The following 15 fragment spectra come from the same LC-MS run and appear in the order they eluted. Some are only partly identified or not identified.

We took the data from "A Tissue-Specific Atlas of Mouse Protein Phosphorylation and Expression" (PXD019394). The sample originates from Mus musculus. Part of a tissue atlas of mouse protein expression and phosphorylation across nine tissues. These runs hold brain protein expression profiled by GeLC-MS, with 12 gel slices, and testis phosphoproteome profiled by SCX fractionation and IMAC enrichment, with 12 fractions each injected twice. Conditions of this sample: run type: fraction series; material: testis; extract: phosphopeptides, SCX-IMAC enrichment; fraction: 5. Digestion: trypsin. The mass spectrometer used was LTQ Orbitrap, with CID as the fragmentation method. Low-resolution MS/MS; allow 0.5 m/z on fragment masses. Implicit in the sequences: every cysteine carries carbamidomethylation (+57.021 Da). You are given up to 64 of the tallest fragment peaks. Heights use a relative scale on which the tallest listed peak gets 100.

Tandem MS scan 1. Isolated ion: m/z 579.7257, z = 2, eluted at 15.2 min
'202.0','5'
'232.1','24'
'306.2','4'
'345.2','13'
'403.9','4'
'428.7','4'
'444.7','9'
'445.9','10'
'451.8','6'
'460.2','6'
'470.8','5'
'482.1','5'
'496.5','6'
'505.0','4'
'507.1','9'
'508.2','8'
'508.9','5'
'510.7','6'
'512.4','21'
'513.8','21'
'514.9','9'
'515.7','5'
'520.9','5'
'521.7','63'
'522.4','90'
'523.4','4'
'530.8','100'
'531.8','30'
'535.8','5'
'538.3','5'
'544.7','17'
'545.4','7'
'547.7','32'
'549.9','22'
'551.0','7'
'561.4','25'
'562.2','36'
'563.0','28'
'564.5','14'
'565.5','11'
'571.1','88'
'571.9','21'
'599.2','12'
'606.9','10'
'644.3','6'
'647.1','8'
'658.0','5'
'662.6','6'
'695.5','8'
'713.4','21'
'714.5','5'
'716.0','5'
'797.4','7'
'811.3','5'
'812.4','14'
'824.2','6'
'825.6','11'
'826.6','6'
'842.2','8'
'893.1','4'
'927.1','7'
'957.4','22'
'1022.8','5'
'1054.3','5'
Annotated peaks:
- 232.1: y2
- 345.2: y3
- 512.4: y4
- 599.2: y5
- 713.4: y6
- 842.2: y7
- 957.4: y8
- 202.0: b2
- 647.1: b6
- 927.1: b8
- 513.8: y9-H2O 2+
- 530.8: parent-H3PO4 2+
- 571.1: parent-H2O 2+
- 714.5: y6 13C
Peptide: NSDENSS[Phospho]IGR (fairly high, 85%) / NSDENS[Phospho]SIGR (very low, 10%)
The doubt is over which residue is modified.
Mods: phosphorylation on S7

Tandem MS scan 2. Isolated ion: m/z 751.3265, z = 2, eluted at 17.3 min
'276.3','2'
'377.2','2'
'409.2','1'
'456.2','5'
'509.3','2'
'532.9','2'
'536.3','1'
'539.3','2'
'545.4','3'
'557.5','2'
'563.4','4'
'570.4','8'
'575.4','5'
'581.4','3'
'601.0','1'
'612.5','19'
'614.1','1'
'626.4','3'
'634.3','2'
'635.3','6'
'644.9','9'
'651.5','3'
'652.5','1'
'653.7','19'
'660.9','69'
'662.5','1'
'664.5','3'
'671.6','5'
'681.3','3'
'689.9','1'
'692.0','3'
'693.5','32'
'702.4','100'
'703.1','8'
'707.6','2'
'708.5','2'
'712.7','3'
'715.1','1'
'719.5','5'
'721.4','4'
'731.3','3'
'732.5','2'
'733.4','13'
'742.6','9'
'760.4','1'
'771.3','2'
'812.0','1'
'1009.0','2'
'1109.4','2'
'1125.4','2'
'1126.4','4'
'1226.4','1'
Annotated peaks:
- 377.2: y3
- 575.4: y5
- 612.5: y10 2+
- 660.9: y11 2+
- 557.5: y5-H2O
- 662.5: b6-H3PO4
- 702.4: parent-H3PO4 2+
Peptide: T[Phospho]PPQQKS[Phospho]PTTTR (high, 98%)
Mods: phosphorylation on T1 and phosphorylation on S7

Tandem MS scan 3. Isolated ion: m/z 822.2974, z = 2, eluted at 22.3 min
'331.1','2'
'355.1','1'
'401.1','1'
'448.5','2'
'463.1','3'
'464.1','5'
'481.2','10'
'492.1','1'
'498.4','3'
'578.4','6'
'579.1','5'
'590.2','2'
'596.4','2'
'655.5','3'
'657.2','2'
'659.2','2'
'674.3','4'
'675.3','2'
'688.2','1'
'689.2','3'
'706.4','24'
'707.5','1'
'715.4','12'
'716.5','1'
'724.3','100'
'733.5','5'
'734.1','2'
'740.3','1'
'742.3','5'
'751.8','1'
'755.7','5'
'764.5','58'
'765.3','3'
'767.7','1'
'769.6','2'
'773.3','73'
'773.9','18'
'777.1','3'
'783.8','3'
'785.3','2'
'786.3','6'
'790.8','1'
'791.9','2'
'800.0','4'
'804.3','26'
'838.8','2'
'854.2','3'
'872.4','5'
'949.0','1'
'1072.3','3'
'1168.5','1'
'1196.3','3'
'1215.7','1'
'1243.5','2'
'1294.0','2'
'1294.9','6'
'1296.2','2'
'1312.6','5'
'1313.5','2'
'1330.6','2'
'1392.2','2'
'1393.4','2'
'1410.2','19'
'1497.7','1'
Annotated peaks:
- 674.3: y6
- 1196.3: b10
- 1410.2: b12
- 331.1: y3-H2O
- 596.4: y11-H3PO4 2+
- 785.3: b7-H2O
- 786.3: b7-NH3
- 872.4: b8-H3PO4
- 1312.6: b12-H3PO4
- 464.1: a4
- 773.3: parent-H3PO4 2+
- 675.3: y6 13C
- 1313.5: b12-H3PO4 13C
Peptide: [Gln->pyro-Glu]-QRSHS[Phospho]GSS[Phospho]PEVDSK (low, 50%) / [Gln->pyro-Glu]-QRSHSGS[Phospho]S[Phospho]PEVDSK (very low, 15%) / [Gln->pyro-Glu]-QRS[Phospho]HSGSS[Phospho]PEVDSK (very low, 10%) / [Gln->pyro-Glu]-QRSHS[Phospho]GS[Phospho]SPEVDSK (very low, 10%)
The doubt is over which residue is modified.

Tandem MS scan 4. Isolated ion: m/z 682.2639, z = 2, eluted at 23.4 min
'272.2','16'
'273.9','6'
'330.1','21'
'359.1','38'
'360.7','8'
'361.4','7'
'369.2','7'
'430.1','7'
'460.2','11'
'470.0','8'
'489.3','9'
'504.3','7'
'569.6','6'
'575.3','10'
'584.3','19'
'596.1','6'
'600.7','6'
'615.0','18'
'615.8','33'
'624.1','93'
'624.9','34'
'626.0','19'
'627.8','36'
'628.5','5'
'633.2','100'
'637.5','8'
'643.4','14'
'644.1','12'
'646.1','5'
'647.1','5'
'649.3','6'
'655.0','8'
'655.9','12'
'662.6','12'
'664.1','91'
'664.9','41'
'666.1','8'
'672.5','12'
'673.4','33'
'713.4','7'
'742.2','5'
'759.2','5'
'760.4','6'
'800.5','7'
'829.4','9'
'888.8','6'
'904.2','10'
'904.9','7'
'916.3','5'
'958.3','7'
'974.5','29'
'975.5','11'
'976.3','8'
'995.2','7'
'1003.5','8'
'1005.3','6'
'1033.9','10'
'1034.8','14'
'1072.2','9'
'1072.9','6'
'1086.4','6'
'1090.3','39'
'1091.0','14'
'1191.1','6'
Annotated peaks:
- 272.2: y2
- 359.1: y3
- 460.2: y4
- 575.3: y5
- 742.2: y6
- 829.4: y7
- 916.3: y8
- 1003.5: y9
- 1090.3: y10
- 273.9: b2
- 904.2: b8
- 1005.3: b9
- 430.1: b4-H2O
- 633.2: parent-H3PO4 2+
- 673.4: parent-H2O 2+
Peptide: LCSSSSS[Phospho]DTSPR (low, 50%) / LCSSSS[Phospho]SDTSPR (very low, 30%) / LCSSS[Phospho]SSDTSPR (very low, 15%)
The doubt is over which residue is modified.

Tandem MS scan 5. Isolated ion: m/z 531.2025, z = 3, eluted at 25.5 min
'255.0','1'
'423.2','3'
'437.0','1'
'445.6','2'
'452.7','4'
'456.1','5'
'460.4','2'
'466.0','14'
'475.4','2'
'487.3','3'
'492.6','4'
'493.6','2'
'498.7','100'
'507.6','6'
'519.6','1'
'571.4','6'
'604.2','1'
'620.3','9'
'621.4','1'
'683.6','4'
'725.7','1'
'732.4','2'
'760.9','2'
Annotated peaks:
- 460.4: y4
- 452.7: y8 2+
- 620.3: y11 2+
- 487.3: y9-H3PO4 2+
- 571.4: y11-H3PO4 2+
- 683.6: y13-H3PO4 2+
- 456.1: y13-H3PO4 3+
- 423.2: b6-H3PO4
- 445.6: b9-H3PO4 2+
- 498.7: parent-H3PO4 3+
Peptide: AGGS[Phospho]PAS[Phospho]YHGSTSPR (medium, 80%) / AGGS[Phospho]PASYHGSTS[Phospho]PR (very low, 5%)
The doubt is over which residue is modified.

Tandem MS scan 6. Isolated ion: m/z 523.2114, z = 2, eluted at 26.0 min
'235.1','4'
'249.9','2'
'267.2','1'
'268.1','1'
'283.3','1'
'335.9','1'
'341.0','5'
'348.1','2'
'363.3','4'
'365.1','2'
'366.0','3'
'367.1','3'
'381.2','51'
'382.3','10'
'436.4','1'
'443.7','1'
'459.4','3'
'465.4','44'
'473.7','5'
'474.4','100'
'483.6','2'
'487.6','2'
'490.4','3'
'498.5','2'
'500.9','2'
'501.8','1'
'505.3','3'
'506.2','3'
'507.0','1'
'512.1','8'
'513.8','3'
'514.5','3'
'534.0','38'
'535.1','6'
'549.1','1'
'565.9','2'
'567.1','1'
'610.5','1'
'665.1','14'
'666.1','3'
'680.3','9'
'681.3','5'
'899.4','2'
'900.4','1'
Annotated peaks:
- 381.2: y3
- 512.1: y4
- 680.3: y6
- 366.0: b3
- 534.0: b5
- 665.1: b6
- 363.3: y3-H2O
- 268.1: b3-H3PO4
- 365.1: b4-H3PO4
- 474.4: parent-H3PO4 2+
- 382.3: y3 13C
- 535.1: b5 13C
- 666.1: b6 13C
- 681.3: y6 13C
Peptide: [Gln->pyro-Glu]-QSS[Phospho]PAMPHK (medium, 75%) / [Gln->pyro-Glu]-QS[Phospho]SPAMPHK (very low, 25%)
The doubt is over which residue is modified.

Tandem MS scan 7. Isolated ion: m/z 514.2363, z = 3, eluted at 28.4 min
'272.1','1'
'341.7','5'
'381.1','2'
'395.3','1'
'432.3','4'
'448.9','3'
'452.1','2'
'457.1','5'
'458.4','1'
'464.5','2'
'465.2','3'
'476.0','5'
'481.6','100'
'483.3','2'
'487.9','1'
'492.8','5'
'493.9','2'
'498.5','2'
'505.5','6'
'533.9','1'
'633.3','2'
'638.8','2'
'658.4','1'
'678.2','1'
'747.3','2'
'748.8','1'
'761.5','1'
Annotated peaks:
- 457.1: y4
- 341.7: y6 2+
- 432.3: y7 2+
- 481.6: parent-H3PO4 3+
Peptide: S[Phospho]PAKTIT[Phospho]PQNAPR (fairly high, 95%)
Mods: phosphorylation on S1 and phosphorylation on T7

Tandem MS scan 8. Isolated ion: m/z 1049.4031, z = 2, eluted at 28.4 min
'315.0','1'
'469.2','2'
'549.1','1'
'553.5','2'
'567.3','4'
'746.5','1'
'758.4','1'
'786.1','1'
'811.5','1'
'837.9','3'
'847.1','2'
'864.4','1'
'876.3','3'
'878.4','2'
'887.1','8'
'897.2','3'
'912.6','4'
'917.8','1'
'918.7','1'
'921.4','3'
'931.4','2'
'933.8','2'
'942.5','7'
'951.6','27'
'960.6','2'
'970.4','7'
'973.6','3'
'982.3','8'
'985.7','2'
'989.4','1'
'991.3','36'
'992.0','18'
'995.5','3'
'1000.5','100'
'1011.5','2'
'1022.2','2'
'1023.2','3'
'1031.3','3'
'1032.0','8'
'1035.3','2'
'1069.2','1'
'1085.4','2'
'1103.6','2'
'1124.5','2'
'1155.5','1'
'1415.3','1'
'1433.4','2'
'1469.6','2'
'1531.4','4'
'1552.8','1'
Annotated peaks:
- 567.3: y4
- 1011.5: y8
- 1124.5: y9
- 1469.6: y12
- 887.1: y15 2+
- 970.4: y16 2+
- 1155.5: y10-H3PO4
- 837.9: y15-H3PO4 2+
- 921.4: y16-H3PO4 2+
- 876.3: b9-H3PO4
- 989.4: b10-H3PO4
- 1103.6: b11-H3PO4
- 1000.5: parent-H3PO4 2+
Peptide: SAS[Phospho]SDTSEELNSQDS[Phospho]PKR (fairly high, 85%)
Mods: phosphorylation on S3 and phosphorylation on S15

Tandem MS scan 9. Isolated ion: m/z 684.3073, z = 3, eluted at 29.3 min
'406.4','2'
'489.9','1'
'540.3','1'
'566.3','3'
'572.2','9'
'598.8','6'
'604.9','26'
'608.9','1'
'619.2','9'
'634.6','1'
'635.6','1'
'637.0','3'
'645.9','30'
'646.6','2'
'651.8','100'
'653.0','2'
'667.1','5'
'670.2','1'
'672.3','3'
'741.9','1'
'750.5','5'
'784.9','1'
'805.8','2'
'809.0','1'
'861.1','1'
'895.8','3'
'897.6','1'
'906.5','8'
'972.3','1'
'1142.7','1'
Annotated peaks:
- 667.1: y11 2+
- 750.5: y12 2+
- 906.5: y15 2+
- 604.9: y15 3+
- 572.2: b10-H3PO4 2+ or y15-H3PO4 3+
- 651.8: parent-H3PO4 3+
Peptide: [Gln->pyro-Glu]-QQPSQS[Phospho]PRTS[Phospho]PNRLSPK (medium, 65%) / [Gln->pyro-Glu]-QQPSQS[Phospho]PRTSPNRLS[Phospho]PK (very low, 15%) / [Gln->pyro-Glu]-QQPS[Phospho]QSPRTS[Phospho]PNRLSPK (very low, 5%)
The doubt is over which residue is modified.

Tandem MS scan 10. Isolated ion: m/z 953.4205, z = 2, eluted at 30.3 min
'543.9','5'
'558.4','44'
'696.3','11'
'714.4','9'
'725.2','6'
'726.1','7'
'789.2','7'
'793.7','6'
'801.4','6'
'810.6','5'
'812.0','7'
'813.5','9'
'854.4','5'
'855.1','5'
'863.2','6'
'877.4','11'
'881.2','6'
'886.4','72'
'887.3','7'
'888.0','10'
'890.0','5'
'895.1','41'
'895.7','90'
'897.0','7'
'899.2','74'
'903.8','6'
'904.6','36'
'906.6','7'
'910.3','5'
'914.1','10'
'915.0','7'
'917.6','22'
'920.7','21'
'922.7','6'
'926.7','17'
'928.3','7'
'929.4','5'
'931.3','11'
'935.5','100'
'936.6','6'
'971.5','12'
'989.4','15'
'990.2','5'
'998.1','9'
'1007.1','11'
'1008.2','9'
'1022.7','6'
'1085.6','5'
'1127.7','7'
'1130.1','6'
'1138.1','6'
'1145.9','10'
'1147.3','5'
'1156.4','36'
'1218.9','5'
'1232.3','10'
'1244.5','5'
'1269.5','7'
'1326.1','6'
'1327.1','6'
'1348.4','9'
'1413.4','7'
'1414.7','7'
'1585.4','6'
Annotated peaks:
- 558.4: y5
- 725.2: y6
- 812.0: y7
- 899.2: y8
- 998.1: y9
- 1156.4: y11
- 1269.5: y12
- 1413.4: y14
- 1348.4: b15
- 714.4: y7-H3PO4
- 801.4: y8-H3PO4
- 881.2: y8-H2O
- 989.4: b12-H2O
- 1585.4: b18-H2O
- 904.6: parent-H3PO4 2+
Peptide: SSGSSSSGLGTVSSS[Phospho]PASQR (medium, 75%) / SSGSSSSGLGTVSS[Phospho]SPASQR (very low, 10%)
The doubt is over which residue is modified.

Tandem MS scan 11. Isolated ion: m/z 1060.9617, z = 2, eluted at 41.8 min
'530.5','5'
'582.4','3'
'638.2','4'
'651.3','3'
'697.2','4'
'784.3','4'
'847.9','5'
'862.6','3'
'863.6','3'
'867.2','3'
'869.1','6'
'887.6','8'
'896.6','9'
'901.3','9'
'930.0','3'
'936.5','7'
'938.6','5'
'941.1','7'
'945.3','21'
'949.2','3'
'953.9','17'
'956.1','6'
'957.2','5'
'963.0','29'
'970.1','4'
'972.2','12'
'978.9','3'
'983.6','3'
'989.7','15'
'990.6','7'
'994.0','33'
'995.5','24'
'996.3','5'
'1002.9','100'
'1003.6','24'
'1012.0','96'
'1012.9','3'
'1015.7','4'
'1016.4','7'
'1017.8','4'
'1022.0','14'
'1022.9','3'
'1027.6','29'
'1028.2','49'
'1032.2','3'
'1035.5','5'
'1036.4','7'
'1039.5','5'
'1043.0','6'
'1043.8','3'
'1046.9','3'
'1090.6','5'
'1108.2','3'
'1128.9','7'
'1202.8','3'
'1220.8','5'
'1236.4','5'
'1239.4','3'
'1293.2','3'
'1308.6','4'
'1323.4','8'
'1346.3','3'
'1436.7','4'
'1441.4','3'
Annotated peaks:
- 530.5: y5
- 697.2: y6
- 784.3: y7
- 1236.4: y11
- 1436.7: y13
- 945.3: y17 2+
- 896.6: y17-H3PO4 2+
- 938.6: b9-H2O
- 1039.5: b10-H2O
- 1012.0: parent-H3PO4 2+
Peptide: ACPDLQLSATS[Phospho]ISS[Phospho]GPTKK (very low, 20%) / ACPDLQLS[Phospho]ATSISS[Phospho]GPTKK (very low, 20%) / ACPDLQLSAT[Phospho]SISS[Phospho]GPTKK (very low, 15%) / ACPDLQLS[Phospho]ATSIS[Phospho]SGPTKK (very low, 5%)
The doubt is over which residue is modified.

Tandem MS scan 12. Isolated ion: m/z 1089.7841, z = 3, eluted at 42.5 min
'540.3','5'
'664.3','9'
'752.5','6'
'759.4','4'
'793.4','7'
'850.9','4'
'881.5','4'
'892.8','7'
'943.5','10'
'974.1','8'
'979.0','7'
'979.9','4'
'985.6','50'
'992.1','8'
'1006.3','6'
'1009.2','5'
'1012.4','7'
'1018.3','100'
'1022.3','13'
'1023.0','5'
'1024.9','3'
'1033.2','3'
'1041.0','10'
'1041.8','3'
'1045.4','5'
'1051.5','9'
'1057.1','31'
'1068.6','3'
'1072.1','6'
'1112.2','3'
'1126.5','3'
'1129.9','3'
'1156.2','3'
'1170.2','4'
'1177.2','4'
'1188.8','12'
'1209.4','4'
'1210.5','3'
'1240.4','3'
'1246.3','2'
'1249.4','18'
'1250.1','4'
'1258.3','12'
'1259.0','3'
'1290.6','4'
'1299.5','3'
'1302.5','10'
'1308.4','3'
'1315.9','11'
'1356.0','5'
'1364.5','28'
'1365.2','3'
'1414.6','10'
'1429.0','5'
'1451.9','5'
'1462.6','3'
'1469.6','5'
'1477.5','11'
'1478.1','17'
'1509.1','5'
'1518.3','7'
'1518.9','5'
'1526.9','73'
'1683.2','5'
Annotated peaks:
- 664.3: y6
- 793.4: y7
- 943.5: y16 2+
- 979.0: y17 2+
- 1022.3: y18 2+
- 1129.9: y20 2+
- 1258.3: y22 2+
- 1364.5: y24 2+
- 1478.1: y26 2+
- 1526.9: y27 2+
- 1018.3: y27 3+
- 540.3: b5
- 752.5: b7
- 881.5: b8
- 1188.8: b21 2+
- 1302.5: b23 2+
- 1249.4: y22-H2O 2+
- 1315.9: y24-H3PO4 2+
- 974.1: b18-H3PO4 2+
- 985.6: y27-H3PO4 3+ or y26 3+
- 1057.1: parent-H3PO4 3+
Peptide: SQPQVLVEQSQSAS[Phospho]GRDS[Phospho]DTDVEEESSGR (low, 60%) / SQPQVLVEQSQSAS[Phospho]GRDSDT[Phospho]DVEEESSGR (very low, 10%) / SQPQVLVEQSQS[Phospho]ASGRDS[Phospho]DTDVEEESSGR (very low, 10%) / SQPQVLVEQSQS[Phospho]AS[Phospho]GRDSDTDVEEESSGR (very low, 10%)
The doubt is over which residue is modified.

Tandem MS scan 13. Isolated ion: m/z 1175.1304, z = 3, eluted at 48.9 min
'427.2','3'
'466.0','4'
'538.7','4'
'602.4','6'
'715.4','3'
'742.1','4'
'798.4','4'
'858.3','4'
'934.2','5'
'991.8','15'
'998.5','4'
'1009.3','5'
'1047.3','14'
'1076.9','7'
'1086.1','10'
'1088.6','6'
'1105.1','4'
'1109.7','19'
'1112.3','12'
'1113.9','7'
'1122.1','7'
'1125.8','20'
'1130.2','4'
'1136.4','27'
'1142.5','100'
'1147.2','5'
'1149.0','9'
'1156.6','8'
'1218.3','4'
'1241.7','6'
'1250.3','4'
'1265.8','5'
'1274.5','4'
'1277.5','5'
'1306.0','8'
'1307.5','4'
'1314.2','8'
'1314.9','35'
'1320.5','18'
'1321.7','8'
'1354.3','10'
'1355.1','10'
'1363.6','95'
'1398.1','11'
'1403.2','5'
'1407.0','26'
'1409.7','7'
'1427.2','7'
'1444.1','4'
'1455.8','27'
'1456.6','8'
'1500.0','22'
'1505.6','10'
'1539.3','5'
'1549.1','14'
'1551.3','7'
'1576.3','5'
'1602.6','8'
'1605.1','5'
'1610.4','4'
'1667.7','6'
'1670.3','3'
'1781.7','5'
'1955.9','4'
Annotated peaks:
- 858.3: y7
- 1088.6: y9
- 602.4: y10 2+
- 991.8: y17 2+
- 1122.1: y19 2+
- 1250.3: y21 2+
- 1314.9: y22 2+
- 1363.6: y23 2+
- 1455.8: y25 2+
- 1505.6: y26 2+
- 1549.1: y27 2+
- 1670.3: y29 2+
- 427.2: b4
- 798.4: b8
- 1047.3: y18-H2O 2+
- 1306.0: y22-H2O 2+
- 1407.0: y25-H3PO4 2+
- 1500.0: y27-H3PO4 2+
- 1136.4: b11-NH3
- 1667.7: b16-H3PO4
- 1781.7: b17-H3PO4
- 1112.3: b21-H3PO4 2+
- 1142.5: parent-H3PO4 3+
Peptide: IALESVGQPEEQMES[Phospho]GNCS[Phospho]GGDDDWTHLSSK (medium, 80%)

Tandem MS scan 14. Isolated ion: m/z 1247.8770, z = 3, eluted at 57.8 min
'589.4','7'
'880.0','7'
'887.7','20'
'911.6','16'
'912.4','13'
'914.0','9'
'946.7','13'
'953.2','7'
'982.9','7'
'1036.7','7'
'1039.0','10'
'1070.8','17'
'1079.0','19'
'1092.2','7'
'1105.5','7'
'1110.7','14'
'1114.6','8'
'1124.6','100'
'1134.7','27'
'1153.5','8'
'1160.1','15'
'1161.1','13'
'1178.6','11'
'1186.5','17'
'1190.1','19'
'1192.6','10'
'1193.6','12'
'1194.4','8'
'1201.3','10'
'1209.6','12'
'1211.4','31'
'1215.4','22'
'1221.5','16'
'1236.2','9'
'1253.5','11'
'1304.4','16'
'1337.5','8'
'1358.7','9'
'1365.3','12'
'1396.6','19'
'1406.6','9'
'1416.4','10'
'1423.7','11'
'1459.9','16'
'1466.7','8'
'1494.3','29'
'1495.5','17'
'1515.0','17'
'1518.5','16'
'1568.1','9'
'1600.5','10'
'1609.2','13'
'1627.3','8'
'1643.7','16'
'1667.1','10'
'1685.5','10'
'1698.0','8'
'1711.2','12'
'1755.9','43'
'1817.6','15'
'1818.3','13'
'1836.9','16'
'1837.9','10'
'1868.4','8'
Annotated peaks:
- 911.6: y9
- 1110.7: y11
- 1211.4: y12
- 1358.7: y13
- 953.2: y18 2+
- 1124.6: y21 2+
- 1160.1: y22 2+
- 1643.7: y31 2+
- 1221.5: b11
- 1423.7: b13
- 1192.6: b22 2+
- 1416.4: b26 2+
- 1459.9: b27 2+
- 1627.3: b30 2+
- 1755.9: b33 2+
- 1036.7: b10-H3PO4
- 1406.6: b13-NH3
- 1396.6: b14-H3PO4
- 914.0: b18-H3PO4 2+
- 1711.2: b32-H2O 2+
- 1466.7: a14
- 1193.6: y12-H2O or a11
- 1304.4: y25 2+ or b12-H2O
- 1215.4: parent-H3PO4 3+
Peptide: STST[Phospho]PNVHMVSTTAPMDSSLMQFTAQSFSTDAAGR (very low, 35%) / STS[Phospho]TPNVHMVSTTAPMDSSLMQFTAQSFSTDAAGR (very low, 20%) / S[Phospho]TSTPNVHMVSTTAPMDSSLMQFTAQSFSTDAAGR (very low, 20%) / ST[Phospho]STPNVHMVSTTAPMDSSLMQFTAQSFSTDAAGR (very low, 10%)
The doubt is over which residue is modified.

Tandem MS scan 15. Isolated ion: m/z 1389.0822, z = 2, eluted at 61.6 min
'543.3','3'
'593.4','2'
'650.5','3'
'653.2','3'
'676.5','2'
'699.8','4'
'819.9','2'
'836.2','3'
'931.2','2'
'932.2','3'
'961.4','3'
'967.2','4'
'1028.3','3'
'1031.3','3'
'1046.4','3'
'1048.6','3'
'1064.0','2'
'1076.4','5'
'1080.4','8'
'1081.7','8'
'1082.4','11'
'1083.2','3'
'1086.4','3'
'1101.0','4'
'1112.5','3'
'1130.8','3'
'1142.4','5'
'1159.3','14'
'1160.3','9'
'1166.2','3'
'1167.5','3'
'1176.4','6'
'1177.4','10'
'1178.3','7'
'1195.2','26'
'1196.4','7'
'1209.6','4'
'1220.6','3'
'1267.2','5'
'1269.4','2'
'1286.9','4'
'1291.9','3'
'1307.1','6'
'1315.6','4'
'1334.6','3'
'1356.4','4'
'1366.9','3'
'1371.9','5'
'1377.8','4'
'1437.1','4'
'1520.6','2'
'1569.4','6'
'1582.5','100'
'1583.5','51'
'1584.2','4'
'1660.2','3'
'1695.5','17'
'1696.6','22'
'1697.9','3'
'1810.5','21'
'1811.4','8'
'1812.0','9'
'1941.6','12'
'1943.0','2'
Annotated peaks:
- 1080.4: y8
- 1356.4: y10
- 1582.5: y12
- 1695.5: y13
- 1810.5: y14
- 967.2: b9
- 1082.4: b10
- 1195.2: b11
- 1064.0: b10-H2O
- 1177.4: b11-H2O
- 1941.6: y15 or b17
- 1178.3: b11-H2O 13C
- 1583.5: y12 13C
- 1696.6: y13 13C
- 1811.4: y14 13C
Peptide: TSEAECSAMDLPEFEDEENWLFK (fairly high, 90%)
Mods: only the fixed ones